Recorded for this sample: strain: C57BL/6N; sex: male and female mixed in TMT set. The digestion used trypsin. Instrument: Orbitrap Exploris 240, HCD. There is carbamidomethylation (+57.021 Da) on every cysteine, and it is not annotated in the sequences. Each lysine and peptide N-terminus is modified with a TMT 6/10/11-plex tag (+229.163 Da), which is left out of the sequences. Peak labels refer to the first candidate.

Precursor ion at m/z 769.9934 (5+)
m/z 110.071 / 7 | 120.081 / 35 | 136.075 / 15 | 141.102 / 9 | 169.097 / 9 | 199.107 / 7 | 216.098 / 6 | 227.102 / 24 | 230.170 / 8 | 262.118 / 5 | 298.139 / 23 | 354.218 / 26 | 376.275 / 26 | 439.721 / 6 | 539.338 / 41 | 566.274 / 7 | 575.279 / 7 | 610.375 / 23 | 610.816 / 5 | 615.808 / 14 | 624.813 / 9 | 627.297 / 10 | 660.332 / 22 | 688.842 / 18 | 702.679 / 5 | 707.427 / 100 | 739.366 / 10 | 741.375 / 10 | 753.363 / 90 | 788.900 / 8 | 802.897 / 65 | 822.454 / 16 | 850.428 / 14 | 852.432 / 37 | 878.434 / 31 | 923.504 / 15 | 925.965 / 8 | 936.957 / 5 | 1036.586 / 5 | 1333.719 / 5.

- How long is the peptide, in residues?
  Its length is 33 residues.

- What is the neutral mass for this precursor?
  3844.931 Da, obtained as 5 × (m/z − 1.00728).

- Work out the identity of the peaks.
  376.275 y1
539.338 y2
610.375 y3
707.427 y4
354.218 y4^2+
822.454 y5
923.504 y6
1036.586 y7
1333.719 y10
741.375 b5
878.434 b6
439.721 b6^2+
575.279 b9^2+
624.813 b10^2+
660.332 b11^2+
688.842 b12^2+
753.363 b13^2+
802.897 b14^2+
852.432 b15^2+
925.965 b16^2+
566.274 b9-H2O^2+
615.808 b10-H2O^2+
141.102 int. PA-CO
169.097 int. PA
199.107 int. PE-CO
216.098 int. NT
227.102 int. PE
262.118 int. FN
298.139 int. PEA
627.297 int. PEALTD
110.071 imm(H)
120.081 imm(F)
136.075 imm(Y)
230.170 cleaved tag

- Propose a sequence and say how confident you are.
  GYSFGHPSSVAGEVVFNTGLGGYPEALTDPAYK 99%

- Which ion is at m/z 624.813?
  The peak at m/z 624.813 is assigned to b10^2+, which represents the first 10 residues (GYSFGHPSSV), charge 2+.